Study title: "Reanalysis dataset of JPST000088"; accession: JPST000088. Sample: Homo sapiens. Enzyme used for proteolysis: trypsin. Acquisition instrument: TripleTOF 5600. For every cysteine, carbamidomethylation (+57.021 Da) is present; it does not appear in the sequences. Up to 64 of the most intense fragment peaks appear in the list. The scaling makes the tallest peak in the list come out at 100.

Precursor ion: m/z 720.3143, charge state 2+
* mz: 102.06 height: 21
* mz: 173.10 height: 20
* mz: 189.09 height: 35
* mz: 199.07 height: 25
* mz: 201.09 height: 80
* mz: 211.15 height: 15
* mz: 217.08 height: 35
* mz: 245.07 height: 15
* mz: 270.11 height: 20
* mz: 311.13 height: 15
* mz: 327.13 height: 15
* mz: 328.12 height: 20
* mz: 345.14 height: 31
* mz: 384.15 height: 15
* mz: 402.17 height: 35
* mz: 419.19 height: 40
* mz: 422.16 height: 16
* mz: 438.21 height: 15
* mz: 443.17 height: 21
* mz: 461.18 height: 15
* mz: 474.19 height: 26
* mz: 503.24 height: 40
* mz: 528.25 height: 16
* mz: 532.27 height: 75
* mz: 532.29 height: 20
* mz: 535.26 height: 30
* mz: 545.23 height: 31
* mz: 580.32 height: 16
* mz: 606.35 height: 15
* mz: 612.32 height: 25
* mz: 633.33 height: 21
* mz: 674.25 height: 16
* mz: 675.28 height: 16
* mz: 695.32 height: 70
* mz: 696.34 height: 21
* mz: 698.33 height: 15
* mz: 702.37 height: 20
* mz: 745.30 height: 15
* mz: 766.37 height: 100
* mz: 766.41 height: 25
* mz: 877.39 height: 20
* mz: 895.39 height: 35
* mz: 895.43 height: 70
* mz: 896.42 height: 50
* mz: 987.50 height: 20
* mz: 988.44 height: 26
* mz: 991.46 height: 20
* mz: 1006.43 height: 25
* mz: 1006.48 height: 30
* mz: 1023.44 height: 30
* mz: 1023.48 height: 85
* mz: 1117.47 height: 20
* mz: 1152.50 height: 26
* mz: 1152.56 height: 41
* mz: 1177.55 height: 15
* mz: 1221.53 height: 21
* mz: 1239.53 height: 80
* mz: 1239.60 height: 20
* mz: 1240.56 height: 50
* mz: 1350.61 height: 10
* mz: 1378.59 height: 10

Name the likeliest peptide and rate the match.
AESEQEAYLRED
Reliability: very strong
Runners-up: none found

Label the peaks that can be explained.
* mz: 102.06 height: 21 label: imm. E
* mz: 173.10 height: 20 label: a2
* mz: 189.09 height: 35 label: none
* mz: 199.07 height: 25 label: none
* mz: 201.09 height: 80 label: b2
* mz: 211.15 height: 15 label: none
* mz: 217.08 height: 35 label: none
* mz: 245.07 height: 15 label: y2-H2O
* mz: 270.11 height: 20 label: b3-H2O
* mz: 311.13 height: 15 label: none
* mz: 327.13 height: 15 label: int. SEQ-H2O
* mz: 328.12 height: 20 label: none
* mz: 345.14 height: 31 label: int. SEQ
* mz: 384.15 height: 15 label: none
* mz: 402.17 height: 35 label: none
* mz: 419.19 height: 40 label: y3
* mz: 422.16 height: 16 label: none
* mz: 438.21 height: 15 label: none
* mz: 443.17 height: 21 label: none
* mz: 461.18 height: 15 label: none
* mz: 474.19 height: 26 label: none
* mz: 503.24 height: 40 label: y8-H2O^2
* mz: 528.25 height: 16 label: none
* mz: 532.27 height: 75 label: y4
* mz: 532.29 height: 20 label: none
* mz: 535.26 height: 30 label: none
* mz: 545.23 height: 31 label: b5
* mz: 580.32 height: 16 label: none
* mz: 606.35 height: 15 label: none
* mz: 612.32 height: 25 label: none
* mz: 633.33 height: 21 label: none
* mz: 674.25 height: 16 label: b6
* mz: 675.28 height: 16 label: none
* mz: 695.32 height: 70 label: none
* mz: 696.34 height: 21 label: none
* mz: 698.33 height: 15 label: none
* mz: 702.37 height: 20 label: none
* mz: 745.30 height: 15 label: b7
* mz: 766.37 height: 100 label: y6
* mz: 766.41 height: 25 label: none
* mz: 877.39 height: 20 label: none
* mz: 895.39 height: 35 label: none
* mz: 895.43 height: 70 label: none
* mz: 896.42 height: 50 label: none
* mz: 987.50 height: 20 label: none
* mz: 988.44 height: 26 label: none
* mz: 991.46 height: 20 label: none
* mz: 1006.43 height: 25 label: y8-NH3
* mz: 1006.48 height: 30 label: none
* mz: 1023.44 height: 30 label: none
* mz: 1023.48 height: 85 label: y8
* mz: 1117.47 height: 20 label: none
* mz: 1152.50 height: 26 label: y9
* mz: 1152.56 height: 41 label: none
* mz: 1177.55 height: 15 label: b10
* mz: 1221.53 height: 21 label: y10-H2O
* mz: 1239.53 height: 80 label: y10
* mz: 1239.60 height: 20 label: none
* mz: 1240.56 height: 50 label: none
* mz: 1350.61 height: 10 label: none
* mz: 1378.59 height: 10 label: none

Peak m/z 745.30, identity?
Ion b7 is the peak at m/z 745.30: the first 7 residues (AESEQEA), charge 1+.